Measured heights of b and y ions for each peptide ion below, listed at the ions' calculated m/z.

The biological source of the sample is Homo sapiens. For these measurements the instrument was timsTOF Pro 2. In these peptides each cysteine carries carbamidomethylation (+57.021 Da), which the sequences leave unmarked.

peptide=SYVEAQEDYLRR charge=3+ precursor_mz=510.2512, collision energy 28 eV
304.19[7] <y4++> / 444.30[16] <y3> / 479.21[25] <b4> / 525.77[27] <y8++> / 590.29[43] <y9++> / 607.37[15] <y4>
639.83[100] <y10++> / 722.39[8] <y5> / 851.44[13] <y6>

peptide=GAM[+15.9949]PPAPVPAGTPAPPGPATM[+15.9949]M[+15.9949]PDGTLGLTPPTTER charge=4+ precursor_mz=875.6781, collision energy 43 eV
276.10[51] <b3> / 350.68[88] <y6++> / 373.15[47] <b4> / 401.21[58] <y7++> / 405.21[39] <y3> / 470.21[51] <b5>
541.24[47] <b6> / 603.31[38] <y5> / 638.30[6] <b7> / 700.36[100] <y6> / 727.88[51] <y14++> / 737.37[54] <b8>
801.40[40] <y15++> / 801.41[32] <y7> / 905.45[29] <b10> / 914.49[44] <y8> / 925.44[57] <y17++> / 971.52[51] <y9>
1009.48[39] <y19++> / 1037.99[28] <y20++> / 1063.52[17] <b12> / 1084.60[52] <y10> / 1086.52[47] <y21++> / 1219.09[63] <y24++>
1454.75[11] <y14>

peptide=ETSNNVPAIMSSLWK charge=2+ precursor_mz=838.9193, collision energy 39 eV
333.19[100] <y2> / 546.22[98] <b5> / 620.34[66] <y5> / 645.28[99] <b6> / 751.38[80] <y6> / 864.46[68] <y7>
1032.55[79] <y9> / 1245.67[42] <y11>

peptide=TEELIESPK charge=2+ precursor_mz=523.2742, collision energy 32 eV
231.10[52] <b2> / 244.17[43] <y2> / 331.20[44] <y3> / 360.14[46] <b3> / 460.24[31] <y4> / 473.22[54] <b4>
573.32[49] <y5> / 686.41[100] <y6> / 815.45[62] <y7> / 944.49[26] <y8>